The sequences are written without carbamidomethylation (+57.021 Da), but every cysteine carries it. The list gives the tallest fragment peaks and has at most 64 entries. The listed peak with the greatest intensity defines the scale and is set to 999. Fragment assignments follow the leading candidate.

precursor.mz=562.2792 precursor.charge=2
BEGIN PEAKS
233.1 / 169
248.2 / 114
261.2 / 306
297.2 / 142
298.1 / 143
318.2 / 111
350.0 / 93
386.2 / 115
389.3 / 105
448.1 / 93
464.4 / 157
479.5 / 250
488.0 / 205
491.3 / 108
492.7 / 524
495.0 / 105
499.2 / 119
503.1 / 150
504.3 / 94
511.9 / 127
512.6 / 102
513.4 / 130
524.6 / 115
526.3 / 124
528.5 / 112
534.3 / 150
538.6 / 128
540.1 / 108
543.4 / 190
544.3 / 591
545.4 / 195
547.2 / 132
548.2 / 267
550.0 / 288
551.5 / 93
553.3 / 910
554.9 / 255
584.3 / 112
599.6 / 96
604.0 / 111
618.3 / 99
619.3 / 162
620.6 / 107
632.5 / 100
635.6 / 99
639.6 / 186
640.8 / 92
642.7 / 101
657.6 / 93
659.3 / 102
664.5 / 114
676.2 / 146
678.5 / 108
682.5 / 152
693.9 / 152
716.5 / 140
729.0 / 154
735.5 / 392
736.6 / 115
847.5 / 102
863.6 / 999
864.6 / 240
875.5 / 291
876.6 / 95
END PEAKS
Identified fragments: 464.4 [y4] | 678.5 [y6] | 735.5 [y7] | 863.6 [y9] | 261.2 [b2] | 318.2 [b3] | 389.3 [b4] | 543.4 [b6-H2O] | 233.1 [a2] | 553.3 [p-H2O++] | 736.6 [y7 M+1] | 864.6 [y9 M+1]
Candidate: MEGAGDVAFVK 95%
PTMs: none
Backbone bonds with an ion: 5 of 10
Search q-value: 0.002
Protein: Serotransferrin (TF, Q29443)
Location: 219-229
Protein's organism: Bos taurus
Neutral mass: 1122.544 Da

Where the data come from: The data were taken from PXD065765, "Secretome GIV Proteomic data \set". In terms of species, the sample is from Grouper iridovirus. Recorded for this sample: strain: grouper kidney (GK) cell line; material: culture supernatant (secretome); treatment: Grouper iridovirus infection; dose: MOI 0.1; time: 24 hours post infection; extract: 0.1 µm filtered, 3 kDa concentrated supernatant proteins. Protein cleavage by trypsin. Acquisition details: instrument LTQ Orbitrap Velos, fragmentation CID. Low-resolution MS/MS; allow 0.5 m/z on fragment masses.